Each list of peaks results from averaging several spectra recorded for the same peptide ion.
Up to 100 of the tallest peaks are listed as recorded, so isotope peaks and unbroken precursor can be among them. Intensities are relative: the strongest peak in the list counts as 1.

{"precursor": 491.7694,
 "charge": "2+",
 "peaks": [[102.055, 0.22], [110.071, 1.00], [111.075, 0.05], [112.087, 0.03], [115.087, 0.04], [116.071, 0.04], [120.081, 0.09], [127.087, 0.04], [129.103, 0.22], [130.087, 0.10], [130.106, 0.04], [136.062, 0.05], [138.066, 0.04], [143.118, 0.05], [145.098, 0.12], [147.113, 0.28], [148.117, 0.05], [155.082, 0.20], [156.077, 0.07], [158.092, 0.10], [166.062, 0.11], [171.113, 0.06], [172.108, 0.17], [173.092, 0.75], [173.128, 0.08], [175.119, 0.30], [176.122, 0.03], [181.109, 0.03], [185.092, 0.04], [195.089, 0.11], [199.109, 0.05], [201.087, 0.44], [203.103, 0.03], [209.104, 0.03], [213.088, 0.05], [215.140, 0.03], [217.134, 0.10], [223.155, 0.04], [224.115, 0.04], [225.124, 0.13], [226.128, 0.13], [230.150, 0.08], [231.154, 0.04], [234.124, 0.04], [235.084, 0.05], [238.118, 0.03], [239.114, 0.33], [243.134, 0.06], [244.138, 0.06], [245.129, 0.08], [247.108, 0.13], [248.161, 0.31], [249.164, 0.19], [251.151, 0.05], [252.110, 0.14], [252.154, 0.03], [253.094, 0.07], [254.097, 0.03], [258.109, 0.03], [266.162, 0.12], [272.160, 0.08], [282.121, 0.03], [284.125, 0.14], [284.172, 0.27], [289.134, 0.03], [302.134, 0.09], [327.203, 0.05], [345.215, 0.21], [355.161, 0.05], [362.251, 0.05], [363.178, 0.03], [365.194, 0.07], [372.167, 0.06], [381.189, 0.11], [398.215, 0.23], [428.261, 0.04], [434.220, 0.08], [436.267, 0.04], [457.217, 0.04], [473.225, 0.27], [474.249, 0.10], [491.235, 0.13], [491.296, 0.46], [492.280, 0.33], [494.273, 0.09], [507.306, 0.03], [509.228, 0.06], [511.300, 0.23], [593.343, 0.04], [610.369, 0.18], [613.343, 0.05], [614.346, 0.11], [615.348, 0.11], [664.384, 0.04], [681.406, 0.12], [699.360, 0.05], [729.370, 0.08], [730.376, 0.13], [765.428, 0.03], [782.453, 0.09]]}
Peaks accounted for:
102.06: immonium E
110.07: immonium H
111.08: immonium H iso1
129.10: y1-H2O
130.09: y1-NH3
130.11: y1-H2O iso1
143.12: int(AV-CO)
147.11: y1
148.12: y1 iso1
171.11: int(AV)
173.09: a2
201.09: b2
224.12: int(NH-CO)
252.11: int(NH)
266.16: y2-H2O
272.16: int(TAV)
284.13: b3-H2O
284.17: y2
302.13: b3
327.20: int(VIN)
355.16: b4-H2O
365.19: int(INH)
381.19: y3-NH3
398.22: y3
494.27: y4-NH3
511.30: y4
593.34: y5-NH3
610.37: y5
664.38: y6-NH3
681.41: y6
765.43: y7-NH3
782.45: y7
Top candidate: AETAVINHK (99%)
Molecular formula: C42H71N13O14
Calculated mass: 981.5243 Da
Share of listed intensity explained: 46%
Bond coverage: 7 of 8
Species: Escherichia coli
Residues the ladder does not order: A1-E2

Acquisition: Organism: Escherichia coli. Note that fragmentation was by HCD.